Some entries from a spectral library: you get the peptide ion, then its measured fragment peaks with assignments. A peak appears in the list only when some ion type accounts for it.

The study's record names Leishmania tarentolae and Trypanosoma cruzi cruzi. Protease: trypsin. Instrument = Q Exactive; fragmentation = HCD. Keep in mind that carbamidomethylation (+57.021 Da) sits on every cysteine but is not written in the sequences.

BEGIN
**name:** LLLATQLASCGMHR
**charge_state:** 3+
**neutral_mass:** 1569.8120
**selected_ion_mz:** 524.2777
110.072 = 11 (H immonium)
112.088 = 2 (R-NH3 immonium)
133.043 = 3 (C(cam) immonium)
155.081 = 4 (internal AT-H2O)
157.133 = 14 (internal LA-CO)
173.092 = 4 (internal AT)
175.119 = 19 (y1)
185.128 = 16 (internal LA)
199.180 = 100 (a2)
212.104 = 3 (internal TQ-H2O)
227.175 = 51 (b2)
230.114 = 27 (internal TQ)
268.166 = 4 (internal LAT-H2O)
283.139 = 7 (internal ATQ-H2O)
286.176 = 5 (internal LAT)
301.150 = 6 (internal ATQ)
312.176 = 7 (y2)
313.185 = 3 (internal QLA)
340.259 = 5 (b3)
343.198 = 6 (internal TQL)
414.236 = 9 (internal LATQ)
500.238 = 12 (y4)
660.273 = 8 (y5)
747.300 = 29 (y6)
818.340 = 47 (y7)
931.425 = 28 (y8)
1042.451 = 3 (y9-NH3)
1059.482 = 7 (y9)
1160.528 = 5 (y10)
END
Match probability: 0.99

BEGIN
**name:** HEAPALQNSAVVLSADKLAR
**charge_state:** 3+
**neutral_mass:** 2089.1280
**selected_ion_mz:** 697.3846
169.097 = 7 (internal AP)
175.119 = 14 (y1)
184.072 = 5 (internal NS-H2O)
185.165 = 5 (internal VL-CO)
202.082 = 10 (internal NS)
213.160 = 5 (internal VL)
239.114 = 23 (a2)
240.134 = 5 (internal APA)
242.150 = 10 (internal LQ)
243.109 = 11 (internal QN)
246.156 = 6 (y2)
249.098 = 14 (b2-H2O)
267.109 = 66 (b2)
273.120 = 5 (internal NSA)
282.181 = 5 (internal PAL)
310.163 = 15 (b6++)
320.135 = 38 (b3-H2O)
338.146 = 28 (b3)
359.241 = 9 (y3)
374.193 = 15 (b7++)
380.718 = 12 (y7++)
410.240 = 9 (internal PALQ)
431.213 = 11 (b8++)
437.262 = 12 (y8++)
465.725 = 32 (b9-H2O++)
474.731 = 25 (b9++)
486.798 = 10 (y9++)
487.338 = 33 (y4)
501.245 = 22 (b10-H2O++)
506.236 = 45 (b5)
510.250 = 7 (b10++)
536.328 = 5 (y10++)
559.784 = 7 (b11++)
591.327 = 5 (a6)
602.365 = 17 (y5)
619.320 = 47 (b6)
673.398 = 28 (y6)
747.380 = 35 (b7)
760.432 = 100 (y7)
861.415 = 10 (b8)
873.516 = 96 (y8)
877.001 = 18 (y17++)
912.521 = 13 (y18++)
930.445 = 7 (b9-H2O)
948.452 = 7 (b9)
972.585 = 89 (y9)
1001.476 = 8 (b10-H2O)
1002.467 = 7 (b10-NH3)
1019.488 = 39 (b10)
1071.654 = 46 (y10)
1118.560 = 29 (b11)
1142.685 = 23 (y11)
1217.632 = 13 (b12)
1229.733 = 12 (y12)
1343.768 = 20 (y13)
1471.827 = 7 (y14)
END
Match probability: 0.99

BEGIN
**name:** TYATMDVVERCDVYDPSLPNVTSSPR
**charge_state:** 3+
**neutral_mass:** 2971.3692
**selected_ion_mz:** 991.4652
212.103 = 6 (internal PN)
237.123 = 62 (a2)
265.119 = 33 (b2)
272.172 = 4 (y2)
279.097 = 3 (internal YD)
280.166 = 9 (internal PSL-H2O)
282.109 = 9 (internal DPS-H2O)
298.176 = 4 (internal PSL)
300.119 = 5 (internal DPS)
311.172 = 3 (internal PNV)
336.155 = 16 (b3)
348.123 = 3 (internal TMD)
359.204 = 3 (y3)
419.193 = 6 (b4-H2O)
437.203 = 6 (b4)
446.236 = 5 (y4)
547.284 = 14 (y5)
550.238 = 5 (b5-H2O)
577.814 = 4 (y11++)
646.351 = 5 (y6)
665.262 = 4 (b6-H2O)
760.387 = 6 (y7)
764.332 = 4 (b7-H2O)
839.435 = 2 (y8-H2O)
840.429 = 2 (y8-NH3)
857.448 = 100 (y8)
863.402 = 2 (b8-H2O)
970.533 = 9 (y9)
1057.560 = 10 (y10)
1154.618 = 74 (y11)
1166.549 = 2 (b10)
1269.641 = 11 (y12)
1432.707 = 9 (y13)
1531.767 = 2 (y14)
1540.685 = 8 (b13)
1703.752 = 5 (b14)
1704.750 = 6 (b14 M+1)
1818.773 = 25 (b15)
2115.946 = 3 (b18)
END
Match probability: 0.99